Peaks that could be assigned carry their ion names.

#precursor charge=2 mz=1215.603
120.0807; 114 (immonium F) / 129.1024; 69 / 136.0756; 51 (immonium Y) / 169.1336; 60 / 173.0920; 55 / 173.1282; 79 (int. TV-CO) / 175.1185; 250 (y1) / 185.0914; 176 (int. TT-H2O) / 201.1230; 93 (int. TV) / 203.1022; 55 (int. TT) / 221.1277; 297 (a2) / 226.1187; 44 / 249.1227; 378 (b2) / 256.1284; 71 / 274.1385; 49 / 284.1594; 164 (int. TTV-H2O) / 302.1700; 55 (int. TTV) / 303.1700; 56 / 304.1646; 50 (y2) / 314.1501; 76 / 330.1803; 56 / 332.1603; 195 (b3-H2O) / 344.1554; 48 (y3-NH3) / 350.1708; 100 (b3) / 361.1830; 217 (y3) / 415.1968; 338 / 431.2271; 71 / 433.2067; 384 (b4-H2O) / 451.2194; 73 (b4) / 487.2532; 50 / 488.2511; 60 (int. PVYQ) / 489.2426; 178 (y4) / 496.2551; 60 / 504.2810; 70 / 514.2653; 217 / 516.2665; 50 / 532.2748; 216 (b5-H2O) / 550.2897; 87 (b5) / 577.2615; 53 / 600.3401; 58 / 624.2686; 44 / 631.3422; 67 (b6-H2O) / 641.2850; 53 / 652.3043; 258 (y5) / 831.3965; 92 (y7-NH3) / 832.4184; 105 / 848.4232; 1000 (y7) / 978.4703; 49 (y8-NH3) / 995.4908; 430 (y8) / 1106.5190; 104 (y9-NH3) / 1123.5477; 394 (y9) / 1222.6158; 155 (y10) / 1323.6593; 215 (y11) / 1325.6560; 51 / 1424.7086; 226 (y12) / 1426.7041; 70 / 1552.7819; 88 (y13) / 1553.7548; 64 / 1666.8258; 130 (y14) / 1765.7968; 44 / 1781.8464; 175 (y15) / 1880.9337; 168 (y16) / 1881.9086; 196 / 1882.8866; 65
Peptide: TFTTVVDNQTTVQFPVYQGER (prob. 0.99)
Molecular formula: C108H164N28O36 | Theoretical neutral mass: 2429.1863 Da | Explained intensity: 76% | Bonds covered: 18 of 20 | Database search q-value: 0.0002 | Observed mass: 2429.191 Da

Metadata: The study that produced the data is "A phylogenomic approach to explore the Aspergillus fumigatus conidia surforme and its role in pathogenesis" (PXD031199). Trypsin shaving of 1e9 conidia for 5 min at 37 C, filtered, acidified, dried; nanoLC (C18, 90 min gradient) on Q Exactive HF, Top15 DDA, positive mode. Recorded for this sample: material: conidial surface peptides (trypsin shaving); medium: potato dextrose agar. The protein sample was treated with trypsin for digestion. Mass spectrometer used: Q Exactive HF.